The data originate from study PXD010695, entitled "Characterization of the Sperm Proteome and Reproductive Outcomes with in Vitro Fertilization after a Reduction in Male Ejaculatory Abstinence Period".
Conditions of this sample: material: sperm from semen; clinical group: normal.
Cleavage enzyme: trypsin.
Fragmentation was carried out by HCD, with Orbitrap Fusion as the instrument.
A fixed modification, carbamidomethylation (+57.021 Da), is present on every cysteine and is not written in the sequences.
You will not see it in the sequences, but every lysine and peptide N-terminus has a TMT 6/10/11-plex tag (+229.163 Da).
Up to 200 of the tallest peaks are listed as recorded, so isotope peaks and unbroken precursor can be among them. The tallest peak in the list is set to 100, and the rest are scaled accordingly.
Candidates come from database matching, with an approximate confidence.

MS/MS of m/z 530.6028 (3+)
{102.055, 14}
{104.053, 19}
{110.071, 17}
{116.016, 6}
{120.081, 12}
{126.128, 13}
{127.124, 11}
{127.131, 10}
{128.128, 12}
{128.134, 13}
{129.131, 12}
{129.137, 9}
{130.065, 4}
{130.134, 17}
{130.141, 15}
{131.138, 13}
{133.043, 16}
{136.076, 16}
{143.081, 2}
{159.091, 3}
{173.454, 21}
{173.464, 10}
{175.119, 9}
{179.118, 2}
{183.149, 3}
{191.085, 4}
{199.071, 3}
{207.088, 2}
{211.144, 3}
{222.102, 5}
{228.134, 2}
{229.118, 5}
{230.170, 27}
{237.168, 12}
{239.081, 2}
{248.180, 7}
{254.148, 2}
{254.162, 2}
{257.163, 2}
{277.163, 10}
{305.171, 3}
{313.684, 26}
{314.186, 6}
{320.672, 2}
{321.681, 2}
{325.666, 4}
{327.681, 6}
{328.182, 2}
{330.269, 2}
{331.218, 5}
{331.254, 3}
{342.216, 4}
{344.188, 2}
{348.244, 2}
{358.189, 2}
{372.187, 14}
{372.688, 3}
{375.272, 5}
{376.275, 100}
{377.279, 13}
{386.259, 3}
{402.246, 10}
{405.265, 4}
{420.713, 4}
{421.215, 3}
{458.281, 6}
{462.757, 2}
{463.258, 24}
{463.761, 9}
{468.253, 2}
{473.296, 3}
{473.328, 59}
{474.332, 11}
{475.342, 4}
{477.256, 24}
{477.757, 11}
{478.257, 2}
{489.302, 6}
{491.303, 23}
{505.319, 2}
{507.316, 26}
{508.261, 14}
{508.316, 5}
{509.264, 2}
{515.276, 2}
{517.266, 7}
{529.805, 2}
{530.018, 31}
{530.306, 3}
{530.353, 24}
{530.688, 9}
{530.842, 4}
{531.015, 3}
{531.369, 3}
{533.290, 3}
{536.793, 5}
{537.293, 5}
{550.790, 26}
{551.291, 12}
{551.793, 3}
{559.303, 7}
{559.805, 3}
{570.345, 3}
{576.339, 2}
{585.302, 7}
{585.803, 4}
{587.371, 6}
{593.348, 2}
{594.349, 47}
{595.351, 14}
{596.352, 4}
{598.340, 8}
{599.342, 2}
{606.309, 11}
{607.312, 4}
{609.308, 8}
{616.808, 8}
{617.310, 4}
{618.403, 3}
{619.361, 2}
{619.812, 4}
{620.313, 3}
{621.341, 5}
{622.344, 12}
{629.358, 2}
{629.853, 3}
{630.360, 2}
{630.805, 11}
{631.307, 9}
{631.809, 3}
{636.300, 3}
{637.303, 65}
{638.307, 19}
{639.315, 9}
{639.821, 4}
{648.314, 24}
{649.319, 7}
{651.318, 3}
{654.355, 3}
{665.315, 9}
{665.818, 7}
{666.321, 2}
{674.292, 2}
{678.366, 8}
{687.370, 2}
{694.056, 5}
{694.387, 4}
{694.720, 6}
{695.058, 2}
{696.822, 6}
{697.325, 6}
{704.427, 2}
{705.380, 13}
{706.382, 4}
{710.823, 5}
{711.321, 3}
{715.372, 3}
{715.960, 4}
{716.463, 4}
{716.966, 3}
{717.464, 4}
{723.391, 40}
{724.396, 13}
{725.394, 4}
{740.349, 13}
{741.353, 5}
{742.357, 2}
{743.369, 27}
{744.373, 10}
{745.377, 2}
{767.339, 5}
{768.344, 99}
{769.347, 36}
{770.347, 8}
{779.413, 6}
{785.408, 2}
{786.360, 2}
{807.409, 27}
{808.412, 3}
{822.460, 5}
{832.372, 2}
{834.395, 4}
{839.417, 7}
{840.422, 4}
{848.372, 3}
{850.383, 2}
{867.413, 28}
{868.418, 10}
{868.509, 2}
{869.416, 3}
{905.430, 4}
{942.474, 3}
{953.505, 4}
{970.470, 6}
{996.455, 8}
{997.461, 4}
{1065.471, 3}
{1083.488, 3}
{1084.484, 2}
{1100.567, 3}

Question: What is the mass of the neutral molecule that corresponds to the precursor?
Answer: Neutral mass: 1588.787 Da; formula: (m/z − 1.00728) × 3.

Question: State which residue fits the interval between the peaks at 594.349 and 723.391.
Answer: With a residue mass of 129.043, glutamate (E) matches the gap of 129.042.

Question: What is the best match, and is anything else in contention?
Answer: YDEMVESMK
Chance of being right: 0.99
Alternative assignments: none close

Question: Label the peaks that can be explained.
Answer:
376.275 → y1
507.316 → y2
254.162 → y2 2+
594.349 → y3
723.391 → y4
822.460 → y5
953.505 → y6
477.256 → y6 2+
508.261 → b2
637.303 → b3
768.344 → b4
867.413 → b5
996.455 → b6
1083.488 → b7
489.302 → y2-H2O
576.339 → y3-H2O
705.380 → y4-H2O
468.253 → y6-H2O 2+
1065.471 → b7-H2O
609.308 → a3
740.349 → a4
839.417 → a5
229.118 → int VE
102.055 → immonium E
104.053 → immonium M
136.076 → immonium Y
230.170 → cleaved tag
126.128 → reporter ion
127.124 → reporter ion
127.131 → reporter ion
128.128 → reporter ion
128.134 → reporter ion
129.131 → reporter ion
129.137 → reporter ion
130.134 → reporter ion
130.141 → reporter ion
131.138 → reporter ion
377.279 → y1 isotope
477.757 → y6 2+ isotope
478.257 → y6 2+ 2nd isotope
508.316 → y2 isotope
509.264 → b2 isotope
595.351 → y3 isotope
596.352 → y3 2nd isotope
638.307 → b3 isotope
639.315 → b3 2nd isotope
706.382 → y4-H2O isotope
724.396 → y4 isotope
725.394 → y4 2nd isotope
741.353 → a4 isotope
742.357 → a4 2nd isotope
769.347 → b4 isotope
770.347 → b4 2nd isotope
868.418 → b5 isotope
869.416 → b5 2nd isotope
997.461 → b6 isotope
1084.484 → b7 isotope
Probably co-isolated: NFDHPIFCCLNPK, charge 4, m/z 530.78; its peaks: y2 473.328, y3 587.371, b3 606.309, b4 743.369, b5 840.422, b7 1100.567